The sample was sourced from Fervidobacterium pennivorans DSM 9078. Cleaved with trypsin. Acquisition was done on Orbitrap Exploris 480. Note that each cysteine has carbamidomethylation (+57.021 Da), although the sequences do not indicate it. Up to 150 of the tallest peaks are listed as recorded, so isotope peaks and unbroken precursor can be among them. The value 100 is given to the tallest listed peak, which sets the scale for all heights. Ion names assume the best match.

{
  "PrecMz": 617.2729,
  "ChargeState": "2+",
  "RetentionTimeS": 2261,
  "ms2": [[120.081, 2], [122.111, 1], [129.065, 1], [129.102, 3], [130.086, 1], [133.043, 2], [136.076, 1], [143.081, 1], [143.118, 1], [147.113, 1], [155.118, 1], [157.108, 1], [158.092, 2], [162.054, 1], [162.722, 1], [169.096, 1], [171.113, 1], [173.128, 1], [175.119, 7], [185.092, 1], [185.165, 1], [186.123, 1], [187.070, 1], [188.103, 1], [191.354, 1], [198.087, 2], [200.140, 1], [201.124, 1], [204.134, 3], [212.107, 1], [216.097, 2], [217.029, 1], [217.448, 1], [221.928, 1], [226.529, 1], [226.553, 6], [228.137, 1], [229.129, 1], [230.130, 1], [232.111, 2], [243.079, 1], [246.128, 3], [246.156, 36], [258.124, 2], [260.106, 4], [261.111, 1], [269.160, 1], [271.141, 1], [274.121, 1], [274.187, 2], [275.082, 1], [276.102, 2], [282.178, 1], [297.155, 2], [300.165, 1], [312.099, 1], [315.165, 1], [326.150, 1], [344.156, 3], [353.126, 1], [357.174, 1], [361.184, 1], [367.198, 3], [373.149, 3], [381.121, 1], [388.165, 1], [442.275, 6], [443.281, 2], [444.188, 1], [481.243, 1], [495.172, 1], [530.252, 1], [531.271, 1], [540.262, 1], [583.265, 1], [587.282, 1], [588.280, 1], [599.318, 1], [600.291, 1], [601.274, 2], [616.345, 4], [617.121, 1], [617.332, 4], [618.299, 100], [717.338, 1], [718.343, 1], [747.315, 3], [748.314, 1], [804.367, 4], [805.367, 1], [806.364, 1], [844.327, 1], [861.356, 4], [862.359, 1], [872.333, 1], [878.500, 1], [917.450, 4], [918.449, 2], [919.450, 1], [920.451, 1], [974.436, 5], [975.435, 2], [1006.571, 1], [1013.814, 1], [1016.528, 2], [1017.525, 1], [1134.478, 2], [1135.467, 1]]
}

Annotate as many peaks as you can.
y1 147.113
y2 204.134
y3 367.198
y5 587.282
y6 747.315
y7 861.356
y8 974.436
y9 1134.478
b2 260.106
y1-H2O 129.102
y1-NH3 130.086
y2-H2O 186.123
y7-NH3 844.327
a2 232.111
C(cam) immonium 133.043
Y immonium 136.076
b2 isotope 261.111
y6 isotope 748.314
y7 isotope 862.359
y8 isotope 975.435

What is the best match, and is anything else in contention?
1. VCLNCGYYGK 0.99

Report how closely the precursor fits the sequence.
The theoretical value, m/z 617.2732, yields a relative error of -0.5 ppm.

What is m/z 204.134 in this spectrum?
The peak at m/z 204.134 is assigned to y2, which represents the last 2 residues (GK), charge 1+.

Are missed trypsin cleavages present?
No.